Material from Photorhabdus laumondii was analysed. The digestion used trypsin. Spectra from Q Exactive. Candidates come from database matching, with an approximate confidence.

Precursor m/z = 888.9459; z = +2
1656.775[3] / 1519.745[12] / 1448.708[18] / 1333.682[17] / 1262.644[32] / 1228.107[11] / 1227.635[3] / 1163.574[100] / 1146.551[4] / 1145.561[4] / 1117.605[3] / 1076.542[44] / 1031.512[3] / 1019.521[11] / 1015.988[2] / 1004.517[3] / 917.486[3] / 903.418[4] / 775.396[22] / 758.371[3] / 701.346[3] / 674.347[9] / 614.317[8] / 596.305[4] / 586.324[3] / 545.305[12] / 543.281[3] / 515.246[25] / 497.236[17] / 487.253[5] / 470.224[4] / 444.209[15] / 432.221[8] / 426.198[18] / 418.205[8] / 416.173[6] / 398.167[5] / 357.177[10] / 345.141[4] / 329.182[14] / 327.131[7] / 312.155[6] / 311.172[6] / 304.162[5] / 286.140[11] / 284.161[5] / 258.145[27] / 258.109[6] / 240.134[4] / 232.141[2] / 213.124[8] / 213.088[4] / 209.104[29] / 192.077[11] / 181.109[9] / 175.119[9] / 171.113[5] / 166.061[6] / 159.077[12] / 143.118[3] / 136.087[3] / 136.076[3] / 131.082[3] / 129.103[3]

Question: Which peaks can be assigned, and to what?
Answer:
m/z 175.119: y1
m/z 304.162: y2
m/z 432.221: y3
m/z 545.305: y4
m/z 674.347: y5
m/z 775.396: y6
m/z 1019.521: y8
m/z 1076.542: y9
m/z 1163.574: y10
m/z 1262.644: y11
m/z 1333.682: y12
m/z 1448.708: y13
m/z 1519.745: y14
m/z 159.077: b2
m/z 258.145: b3
m/z 329.182: b4
m/z 444.209: b5
m/z 515.246: b6
m/z 614.317: b7
m/z 701.346: b8
m/z 758.371: b9
m/z 1145.561: y10-H2O
m/z 1146.551: y10-NH3
m/z 240.134: b3-H2O
m/z 311.172: b4-H2O
m/z 426.198: b5-H2O
m/z 497.236: b6-H2O
m/z 596.305: b7-H2O
m/z 131.082: a2
m/z 487.253: a6
m/z 586.324: a7
m/z 143.118: internal AV-CO
m/z 171.113: internal AV
m/z 258.109: internal QE
m/z 286.140: internal VAD
m/z 357.177: internal AVAD

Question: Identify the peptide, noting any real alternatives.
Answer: SAVADAVSGMLTELQER
Estimated probability: 0.99
Lower-ranked matches: none

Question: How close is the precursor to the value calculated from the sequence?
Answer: Calculated m/z: 888.9435; error: +2.7 ppm.